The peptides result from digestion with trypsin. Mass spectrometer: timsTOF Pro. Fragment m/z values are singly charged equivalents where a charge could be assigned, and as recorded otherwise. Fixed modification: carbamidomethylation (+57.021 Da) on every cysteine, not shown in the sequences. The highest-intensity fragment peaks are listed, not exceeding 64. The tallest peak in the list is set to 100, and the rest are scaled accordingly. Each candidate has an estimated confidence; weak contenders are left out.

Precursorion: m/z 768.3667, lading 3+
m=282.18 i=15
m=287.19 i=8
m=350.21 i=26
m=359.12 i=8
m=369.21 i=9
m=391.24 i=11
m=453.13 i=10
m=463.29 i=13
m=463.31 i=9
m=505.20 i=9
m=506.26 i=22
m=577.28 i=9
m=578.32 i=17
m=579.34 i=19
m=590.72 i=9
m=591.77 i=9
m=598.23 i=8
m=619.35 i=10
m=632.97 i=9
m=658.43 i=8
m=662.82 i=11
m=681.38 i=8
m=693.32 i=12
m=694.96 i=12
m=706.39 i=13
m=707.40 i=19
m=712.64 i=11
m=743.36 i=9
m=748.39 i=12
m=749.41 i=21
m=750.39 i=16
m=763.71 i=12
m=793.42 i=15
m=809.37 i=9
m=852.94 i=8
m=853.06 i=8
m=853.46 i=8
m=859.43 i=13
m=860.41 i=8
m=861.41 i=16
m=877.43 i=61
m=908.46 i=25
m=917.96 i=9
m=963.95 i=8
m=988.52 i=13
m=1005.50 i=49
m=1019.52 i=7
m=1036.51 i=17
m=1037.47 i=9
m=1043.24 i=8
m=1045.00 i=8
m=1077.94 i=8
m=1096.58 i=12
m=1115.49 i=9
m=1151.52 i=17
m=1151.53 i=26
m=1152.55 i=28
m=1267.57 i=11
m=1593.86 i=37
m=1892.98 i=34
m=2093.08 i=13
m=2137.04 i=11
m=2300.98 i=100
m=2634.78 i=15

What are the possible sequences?
VHLLDQSDQDFQEELDLMK
Chance of being right: 99%

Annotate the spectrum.
y(7): 877.43
y(8): 1005.50
y(9): 1152.55
b(10): 1151.53
b(8): 908.46
y(4): 506.26
b(5): 578.32
b(9): 1036.51
b(7): 793.42
y(7)-H2O: 859.43
b(6): 706.39
y(6): 748.39
y(3): 391.24
y(10): 1267.57
y(5): 619.35
b(4): 463.31
y(7)-NH3: 860.41
int. DQD: 359.12

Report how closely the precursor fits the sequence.
Theory gives m/z 768.3669; the error is then -0.2 ppm.

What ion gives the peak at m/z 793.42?
The annotation at m/z 793.42 is b(7), which stands for the first 7 residues (VHLLDQS), charge 1+.

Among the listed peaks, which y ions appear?
y3, y4, y5, y6, y7, y8, y9 and y10.